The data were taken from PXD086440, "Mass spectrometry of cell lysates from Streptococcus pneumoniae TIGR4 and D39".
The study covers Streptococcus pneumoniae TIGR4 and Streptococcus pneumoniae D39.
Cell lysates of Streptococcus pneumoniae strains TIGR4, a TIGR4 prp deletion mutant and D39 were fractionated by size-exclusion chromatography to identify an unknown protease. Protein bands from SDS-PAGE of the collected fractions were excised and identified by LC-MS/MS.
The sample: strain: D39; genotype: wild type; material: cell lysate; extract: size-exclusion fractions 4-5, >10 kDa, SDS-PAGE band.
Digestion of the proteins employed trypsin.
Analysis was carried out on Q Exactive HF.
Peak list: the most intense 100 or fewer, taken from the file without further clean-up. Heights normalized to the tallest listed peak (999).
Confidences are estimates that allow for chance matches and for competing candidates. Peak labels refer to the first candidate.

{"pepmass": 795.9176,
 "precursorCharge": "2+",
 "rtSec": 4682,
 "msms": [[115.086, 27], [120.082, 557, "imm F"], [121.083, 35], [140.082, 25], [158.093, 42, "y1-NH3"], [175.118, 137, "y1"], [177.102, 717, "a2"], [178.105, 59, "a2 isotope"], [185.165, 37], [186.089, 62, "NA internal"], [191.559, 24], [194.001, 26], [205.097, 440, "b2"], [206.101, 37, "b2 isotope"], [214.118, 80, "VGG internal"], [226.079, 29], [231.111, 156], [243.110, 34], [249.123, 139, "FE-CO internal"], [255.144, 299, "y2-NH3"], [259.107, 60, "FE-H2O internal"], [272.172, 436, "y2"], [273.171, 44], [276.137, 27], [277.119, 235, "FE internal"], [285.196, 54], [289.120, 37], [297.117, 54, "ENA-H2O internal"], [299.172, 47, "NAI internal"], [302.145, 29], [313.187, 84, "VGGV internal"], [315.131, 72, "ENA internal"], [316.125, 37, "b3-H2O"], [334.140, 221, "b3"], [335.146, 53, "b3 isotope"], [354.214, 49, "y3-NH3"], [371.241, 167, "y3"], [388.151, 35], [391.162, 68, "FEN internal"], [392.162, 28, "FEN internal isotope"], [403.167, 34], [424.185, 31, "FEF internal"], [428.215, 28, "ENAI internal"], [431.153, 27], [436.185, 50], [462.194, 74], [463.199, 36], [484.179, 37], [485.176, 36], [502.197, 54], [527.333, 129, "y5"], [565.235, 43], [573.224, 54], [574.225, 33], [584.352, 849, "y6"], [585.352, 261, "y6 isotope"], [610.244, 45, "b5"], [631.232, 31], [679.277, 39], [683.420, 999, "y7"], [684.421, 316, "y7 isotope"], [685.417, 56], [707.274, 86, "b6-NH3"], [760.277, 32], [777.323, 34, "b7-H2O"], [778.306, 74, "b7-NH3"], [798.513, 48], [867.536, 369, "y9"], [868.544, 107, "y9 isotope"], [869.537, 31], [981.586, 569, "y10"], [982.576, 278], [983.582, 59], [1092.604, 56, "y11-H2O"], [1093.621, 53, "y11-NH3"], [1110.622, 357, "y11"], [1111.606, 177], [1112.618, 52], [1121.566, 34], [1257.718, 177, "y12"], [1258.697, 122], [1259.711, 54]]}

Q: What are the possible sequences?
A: GFEFENAIVGGVVPR
Reliability: 99%

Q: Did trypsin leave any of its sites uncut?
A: It has none.

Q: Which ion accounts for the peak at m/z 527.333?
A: Ion y5 is the peak at m/z 527.333: the last 5 residues (GVVPR), charge 1+.

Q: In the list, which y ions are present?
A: y1, y2, y3, y5, y6, y7, y9, y10, y11 and y12.

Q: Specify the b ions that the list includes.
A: b2, b3 and b5.